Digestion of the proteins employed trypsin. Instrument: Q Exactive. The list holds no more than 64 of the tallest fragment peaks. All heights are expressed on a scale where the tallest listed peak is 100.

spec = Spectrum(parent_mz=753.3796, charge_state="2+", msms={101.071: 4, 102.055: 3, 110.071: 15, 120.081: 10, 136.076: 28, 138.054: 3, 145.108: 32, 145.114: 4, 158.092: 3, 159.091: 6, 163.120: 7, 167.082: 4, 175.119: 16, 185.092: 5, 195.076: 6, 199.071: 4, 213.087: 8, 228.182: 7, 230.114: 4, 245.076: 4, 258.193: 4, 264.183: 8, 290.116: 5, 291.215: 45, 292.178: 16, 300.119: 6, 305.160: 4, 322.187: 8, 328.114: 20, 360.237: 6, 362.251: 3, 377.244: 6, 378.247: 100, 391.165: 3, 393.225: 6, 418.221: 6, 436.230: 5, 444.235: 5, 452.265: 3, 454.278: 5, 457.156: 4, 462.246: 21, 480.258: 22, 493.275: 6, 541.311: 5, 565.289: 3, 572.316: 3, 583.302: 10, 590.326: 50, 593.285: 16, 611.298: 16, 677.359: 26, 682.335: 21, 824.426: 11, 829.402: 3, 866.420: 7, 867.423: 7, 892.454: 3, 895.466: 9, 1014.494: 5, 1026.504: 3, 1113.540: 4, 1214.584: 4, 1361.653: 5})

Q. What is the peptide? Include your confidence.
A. (itraq4)-FTSMAFSPDSK(itraq4)
P(correct): 0.99

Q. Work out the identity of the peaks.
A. Imm-F = 120.081, cleaved tag = 145.108, int. SP-H2O = 167.082, int. SP = 185.092, int. PD = 213.087, a1 = 264.183, int. SMA = 290.116, y1 = 291.215, b1 = 292.178, int. SPD = 300.119, y2-H2O = 360.237, y2 = 378.247, int. TSMA = 391.165, b2 = 393.225, a3 = 452.265, b3-H2O = 462.246, b3 = 480.258, y3 = 493.275, y4-H2O = 572.316, a4 = 583.302, y4 = 590.326, b4-H2O = 593.285, b4 = 611.298, y5 = 677.359, b5 = 682.335, y6 = 824.426, b6 = 829.402, y7 = 895.466, y8 = 1026.504, y9 = 1113.540, y10 = 1214.584

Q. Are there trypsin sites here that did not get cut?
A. Count: 0.

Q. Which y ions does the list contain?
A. y1, y2, y3, y4, y5, y6, y7, y8, y9 and y10.

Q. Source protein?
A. Cilia- and flagella-associated protein 57 (Cfap57, Q9D180), residues 110 to 120.

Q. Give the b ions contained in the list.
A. b1, b2, b3, b4, b5 and b6.